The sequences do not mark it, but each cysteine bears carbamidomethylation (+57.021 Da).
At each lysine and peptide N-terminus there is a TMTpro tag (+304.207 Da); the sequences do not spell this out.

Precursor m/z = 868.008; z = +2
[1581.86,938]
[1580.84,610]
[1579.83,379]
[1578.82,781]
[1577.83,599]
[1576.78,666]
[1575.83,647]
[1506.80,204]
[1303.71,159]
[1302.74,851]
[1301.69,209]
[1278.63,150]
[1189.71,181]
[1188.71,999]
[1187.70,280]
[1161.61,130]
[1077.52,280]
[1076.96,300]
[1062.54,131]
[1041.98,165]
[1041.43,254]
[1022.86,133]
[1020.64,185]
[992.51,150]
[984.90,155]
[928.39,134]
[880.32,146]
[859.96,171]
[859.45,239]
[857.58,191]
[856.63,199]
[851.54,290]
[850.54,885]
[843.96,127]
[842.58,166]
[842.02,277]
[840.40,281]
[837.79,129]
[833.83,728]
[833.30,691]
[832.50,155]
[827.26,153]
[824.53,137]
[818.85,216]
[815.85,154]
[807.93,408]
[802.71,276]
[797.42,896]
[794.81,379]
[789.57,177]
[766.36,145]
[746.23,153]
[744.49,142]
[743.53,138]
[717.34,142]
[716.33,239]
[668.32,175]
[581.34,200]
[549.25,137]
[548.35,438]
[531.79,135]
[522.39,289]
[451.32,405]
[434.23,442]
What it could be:
#1 ENPAYLSVVLLGR | 0.90
Modified residues: only the fixed ones
Source protein: Secreted protein (KY5_5459c, A0A291QG25)
Protein positions: 68-80
Precursor neutral mass: 1734.001 Da
Labelled peaks: [(434.23, "b1"), (548.35, "b2"), (549.25, "b2+i"), (716.33, "b4"), (717.34, "b4+i"), (743.53, "y7"), (856.63, "y8"), (992.51, "b6"), (1062.54, "b7-NH3"), (1161.61, "b8-NH3"), (1187.70, "y11"), (1301.69, "y12")]

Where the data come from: In terms of species, the sample is from Streptomyces formicae. Recorded for this sample: material: whole-cell biomass; medium: SFM agar; time: 5 days growth. Digestion of the proteins employed trypsin. Spectra were acquired by CID fragmentation; the instrument was Orbitrap Eclipse. MS2 resolution: low (0.5 m/z tolerance).